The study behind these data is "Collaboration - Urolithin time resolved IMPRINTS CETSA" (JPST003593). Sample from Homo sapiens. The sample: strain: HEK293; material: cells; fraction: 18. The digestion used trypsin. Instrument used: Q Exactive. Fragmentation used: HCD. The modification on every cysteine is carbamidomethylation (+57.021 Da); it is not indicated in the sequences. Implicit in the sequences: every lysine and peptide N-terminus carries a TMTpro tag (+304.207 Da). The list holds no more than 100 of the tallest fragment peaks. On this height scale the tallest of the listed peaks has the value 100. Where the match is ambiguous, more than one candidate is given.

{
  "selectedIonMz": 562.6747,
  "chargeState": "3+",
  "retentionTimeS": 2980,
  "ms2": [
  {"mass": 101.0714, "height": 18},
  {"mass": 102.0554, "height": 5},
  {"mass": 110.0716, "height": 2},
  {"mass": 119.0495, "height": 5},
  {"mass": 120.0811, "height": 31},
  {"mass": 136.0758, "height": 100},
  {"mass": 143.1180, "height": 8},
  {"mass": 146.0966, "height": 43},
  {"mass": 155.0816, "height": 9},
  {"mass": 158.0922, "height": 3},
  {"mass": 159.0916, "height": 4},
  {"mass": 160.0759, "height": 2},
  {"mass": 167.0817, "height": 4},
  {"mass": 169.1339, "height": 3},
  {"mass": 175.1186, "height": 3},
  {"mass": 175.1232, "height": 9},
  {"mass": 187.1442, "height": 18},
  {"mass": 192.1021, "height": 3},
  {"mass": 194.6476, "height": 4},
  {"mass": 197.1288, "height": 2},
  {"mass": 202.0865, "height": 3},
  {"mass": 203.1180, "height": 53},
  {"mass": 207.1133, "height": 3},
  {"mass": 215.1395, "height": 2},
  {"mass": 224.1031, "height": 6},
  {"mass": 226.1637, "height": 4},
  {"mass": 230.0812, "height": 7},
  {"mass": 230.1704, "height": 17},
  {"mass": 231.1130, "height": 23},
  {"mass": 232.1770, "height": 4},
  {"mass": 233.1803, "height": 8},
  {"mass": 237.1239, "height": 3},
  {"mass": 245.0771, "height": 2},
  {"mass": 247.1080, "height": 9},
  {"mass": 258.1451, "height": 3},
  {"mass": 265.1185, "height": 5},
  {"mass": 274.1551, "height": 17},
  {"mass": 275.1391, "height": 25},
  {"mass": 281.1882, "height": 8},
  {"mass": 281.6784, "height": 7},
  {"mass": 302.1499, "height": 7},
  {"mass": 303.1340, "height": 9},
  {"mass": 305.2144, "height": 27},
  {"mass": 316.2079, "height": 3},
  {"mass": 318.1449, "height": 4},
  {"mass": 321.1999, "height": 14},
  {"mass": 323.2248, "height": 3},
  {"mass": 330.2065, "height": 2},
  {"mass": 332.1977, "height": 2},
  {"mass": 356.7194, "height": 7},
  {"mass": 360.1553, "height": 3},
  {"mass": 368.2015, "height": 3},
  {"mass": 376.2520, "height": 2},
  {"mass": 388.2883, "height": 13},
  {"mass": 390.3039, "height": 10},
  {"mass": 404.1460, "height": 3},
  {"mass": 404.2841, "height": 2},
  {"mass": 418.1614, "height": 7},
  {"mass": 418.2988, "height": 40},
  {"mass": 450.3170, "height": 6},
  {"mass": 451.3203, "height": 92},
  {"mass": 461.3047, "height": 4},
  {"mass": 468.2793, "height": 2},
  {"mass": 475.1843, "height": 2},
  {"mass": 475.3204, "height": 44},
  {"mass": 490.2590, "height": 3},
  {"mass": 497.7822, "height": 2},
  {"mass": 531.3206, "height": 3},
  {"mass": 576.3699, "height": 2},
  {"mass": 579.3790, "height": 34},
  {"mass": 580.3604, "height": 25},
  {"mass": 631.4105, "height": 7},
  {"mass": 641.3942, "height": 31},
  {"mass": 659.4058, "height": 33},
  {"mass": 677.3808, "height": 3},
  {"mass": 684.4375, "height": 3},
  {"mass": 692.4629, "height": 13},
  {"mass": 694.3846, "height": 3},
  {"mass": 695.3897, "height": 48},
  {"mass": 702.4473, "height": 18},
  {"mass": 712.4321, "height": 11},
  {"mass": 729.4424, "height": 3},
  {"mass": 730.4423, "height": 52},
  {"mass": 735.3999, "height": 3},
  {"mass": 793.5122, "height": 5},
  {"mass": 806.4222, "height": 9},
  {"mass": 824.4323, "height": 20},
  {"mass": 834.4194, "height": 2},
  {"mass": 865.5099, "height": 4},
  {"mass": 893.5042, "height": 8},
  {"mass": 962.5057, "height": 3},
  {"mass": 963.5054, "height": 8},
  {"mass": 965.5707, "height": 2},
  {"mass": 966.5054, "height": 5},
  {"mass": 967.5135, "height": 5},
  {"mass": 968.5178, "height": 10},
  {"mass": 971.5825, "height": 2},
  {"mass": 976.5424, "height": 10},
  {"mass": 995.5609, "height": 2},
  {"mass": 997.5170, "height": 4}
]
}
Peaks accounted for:
  136.0758 imm(Y)
  451.3203 y(1)
  730.4423 b(5)
  475.3204 b(2)
  418.2988 b(1)
  579.3790 y(2)
  659.4058 b(4)
  641.3942 b(4)-H2O
  305.2144 cleaved tag
  101.0714 imm(Q)
  187.1442 TL-CO internal
  702.4473 a(5)
  692.4629 y(3)
  712.4321 b(5)-H2O
  390.3039 a(1)
  976.5424 b(7)-H2O
  155.0816 GP internal
  247.1080 YT-H2O internal
  893.5042 b(6)
  281.6784 y(2)-NH3 2+
  631.4105 a(4)
  265.1185 YT internal
  793.5122 y(4)
  865.5099 a(6)
  226.1637 y(1) 2+
  237.1239 YT-CO internal
  197.1288 TL-H2O internal
  215.1395 TL internal
Candidate: LGPSAYTLQK - firm, 99%
Mass error: +0.8 ppm; Backbone bonds with an ion: 8 of 9; Source protein: Mitochondrial tRNA-specific 2-thiouridylase 1 (TRMU, O75648); Position in protein: 386-395; Species: Homo sapiens